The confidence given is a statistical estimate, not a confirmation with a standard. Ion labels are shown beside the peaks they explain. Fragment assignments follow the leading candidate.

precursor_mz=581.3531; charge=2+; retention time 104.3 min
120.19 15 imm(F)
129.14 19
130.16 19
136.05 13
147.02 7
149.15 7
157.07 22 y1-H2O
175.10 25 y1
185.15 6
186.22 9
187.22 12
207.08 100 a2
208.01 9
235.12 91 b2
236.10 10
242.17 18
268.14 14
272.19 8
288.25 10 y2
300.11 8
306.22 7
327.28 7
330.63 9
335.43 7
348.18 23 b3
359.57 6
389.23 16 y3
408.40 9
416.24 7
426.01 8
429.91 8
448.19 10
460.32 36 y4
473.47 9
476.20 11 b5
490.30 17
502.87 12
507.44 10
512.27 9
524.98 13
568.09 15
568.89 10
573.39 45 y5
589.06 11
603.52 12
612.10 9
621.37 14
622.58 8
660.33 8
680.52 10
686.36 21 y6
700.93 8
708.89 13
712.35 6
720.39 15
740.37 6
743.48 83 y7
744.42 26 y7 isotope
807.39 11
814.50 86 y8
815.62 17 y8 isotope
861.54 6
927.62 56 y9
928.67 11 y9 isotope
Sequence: SFIAGILATLR (confident)
Calculated mass: 1160.6917 Da
Cleavages seen: 9 of 10
Source protein: Gamma-glutamylisopropylamide synthetase (MSMEG_2595, A0QVJ4)
Position in protein: 295-305
Protein's organism: Mycolicibacterium smegmatis
Measured neutral mass: 1160.692 Da

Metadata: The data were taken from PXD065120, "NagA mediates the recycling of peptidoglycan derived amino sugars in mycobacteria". Derived from Mycolicibacterium smegmatis. Conditions of this sample: material: whole cells; medium: Middlebrook 7H9; time: mid-exponential phase (OD600 0.8); genotype: nagA deletion mutant. Digestion protease: trypsin. The instrument was Orbitrap Fusion. MS2 resolution: low (0.5 m/z tolerance).